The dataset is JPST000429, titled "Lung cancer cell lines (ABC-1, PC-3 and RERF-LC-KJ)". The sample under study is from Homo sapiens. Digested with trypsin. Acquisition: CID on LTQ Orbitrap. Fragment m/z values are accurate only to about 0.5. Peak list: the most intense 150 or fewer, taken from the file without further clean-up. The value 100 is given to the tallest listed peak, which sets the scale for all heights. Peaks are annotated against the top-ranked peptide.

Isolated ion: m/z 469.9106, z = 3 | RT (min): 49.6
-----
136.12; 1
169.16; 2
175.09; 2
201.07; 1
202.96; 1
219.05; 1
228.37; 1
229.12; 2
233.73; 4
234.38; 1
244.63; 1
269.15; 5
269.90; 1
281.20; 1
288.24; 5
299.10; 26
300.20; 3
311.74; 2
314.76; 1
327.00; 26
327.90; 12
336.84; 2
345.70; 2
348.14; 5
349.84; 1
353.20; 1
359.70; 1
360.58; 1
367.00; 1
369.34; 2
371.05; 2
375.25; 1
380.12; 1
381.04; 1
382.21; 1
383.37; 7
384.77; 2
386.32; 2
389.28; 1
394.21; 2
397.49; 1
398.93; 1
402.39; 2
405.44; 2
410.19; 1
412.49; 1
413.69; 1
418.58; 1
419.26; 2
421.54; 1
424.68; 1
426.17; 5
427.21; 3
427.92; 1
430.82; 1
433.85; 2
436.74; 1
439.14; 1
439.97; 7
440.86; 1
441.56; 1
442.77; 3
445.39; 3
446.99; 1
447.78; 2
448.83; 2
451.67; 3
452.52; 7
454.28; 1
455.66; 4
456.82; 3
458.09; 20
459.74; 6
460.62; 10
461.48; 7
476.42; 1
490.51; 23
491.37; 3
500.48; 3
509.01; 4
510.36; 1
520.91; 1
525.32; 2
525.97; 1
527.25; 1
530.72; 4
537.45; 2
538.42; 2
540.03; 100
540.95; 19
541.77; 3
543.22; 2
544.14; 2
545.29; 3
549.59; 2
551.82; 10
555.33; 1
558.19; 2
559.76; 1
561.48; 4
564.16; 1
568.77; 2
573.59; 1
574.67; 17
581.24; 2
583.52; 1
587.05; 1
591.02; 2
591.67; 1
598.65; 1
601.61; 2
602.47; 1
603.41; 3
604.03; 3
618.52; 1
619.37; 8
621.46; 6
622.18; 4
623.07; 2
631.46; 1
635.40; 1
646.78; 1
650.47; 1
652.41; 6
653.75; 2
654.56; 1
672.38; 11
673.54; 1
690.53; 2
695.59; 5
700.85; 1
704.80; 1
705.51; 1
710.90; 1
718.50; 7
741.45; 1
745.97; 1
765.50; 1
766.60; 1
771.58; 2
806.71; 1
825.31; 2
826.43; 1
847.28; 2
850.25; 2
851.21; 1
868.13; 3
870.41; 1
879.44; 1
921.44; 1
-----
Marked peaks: y3 +NSK = 348.14, y12^2+ = 604.03, b3-17 = 299.10, b6-18 = 543.22
First choice: SNNSTGTAITLNSK - fair; or KLDDFVETGDIR - speculative
The fragments do not clearly separate these candidates.
Measured neutral mass: 1406.710 Da